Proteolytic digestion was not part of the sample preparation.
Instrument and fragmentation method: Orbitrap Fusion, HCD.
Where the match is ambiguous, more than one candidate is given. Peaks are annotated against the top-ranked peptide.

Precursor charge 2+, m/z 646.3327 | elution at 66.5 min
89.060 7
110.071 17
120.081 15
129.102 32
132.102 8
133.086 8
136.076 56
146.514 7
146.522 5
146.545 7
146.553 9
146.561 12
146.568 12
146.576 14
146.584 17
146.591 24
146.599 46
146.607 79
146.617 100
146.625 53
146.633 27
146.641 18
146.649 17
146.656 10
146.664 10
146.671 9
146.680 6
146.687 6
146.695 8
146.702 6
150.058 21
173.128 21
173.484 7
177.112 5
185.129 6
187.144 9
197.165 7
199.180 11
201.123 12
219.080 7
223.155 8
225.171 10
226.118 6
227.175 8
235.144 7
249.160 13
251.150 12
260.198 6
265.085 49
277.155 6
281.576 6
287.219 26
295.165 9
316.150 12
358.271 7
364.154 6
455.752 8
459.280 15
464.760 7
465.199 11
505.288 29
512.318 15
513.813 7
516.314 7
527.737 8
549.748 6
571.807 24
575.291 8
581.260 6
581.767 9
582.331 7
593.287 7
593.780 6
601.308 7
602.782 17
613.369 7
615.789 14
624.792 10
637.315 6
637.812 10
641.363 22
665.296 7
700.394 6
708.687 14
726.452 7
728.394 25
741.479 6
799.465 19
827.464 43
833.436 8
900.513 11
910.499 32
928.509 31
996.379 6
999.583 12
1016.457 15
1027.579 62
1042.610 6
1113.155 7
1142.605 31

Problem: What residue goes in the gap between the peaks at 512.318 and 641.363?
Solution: Peak-to-peak difference 129.045; matches glutamate (E), residue mass 129.043.

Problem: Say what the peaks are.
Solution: 150.058 (y1); 265.085 (y2); 364.154 (y3); 465.199 (y4); 512.318 (b4); 641.363 (b5); 728.394 (b6); 827.464 (b7); 928.509 (b8); 464.760 (b8^2); 1027.579 (b9); 1142.605 (b10); 571.807 (b10^2); 910.499 (b8-18); 455.752 (b8-18^2); 505.288 (b9-18^2); 613.369 (a5); 700.394 (a6); 799.465 (a7); 900.513 (a8); 999.583 (a9); 637.812 (p-17^2); 316.150 (internal-ESV)

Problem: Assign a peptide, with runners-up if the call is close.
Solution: RLIEESVTVDM (near certain)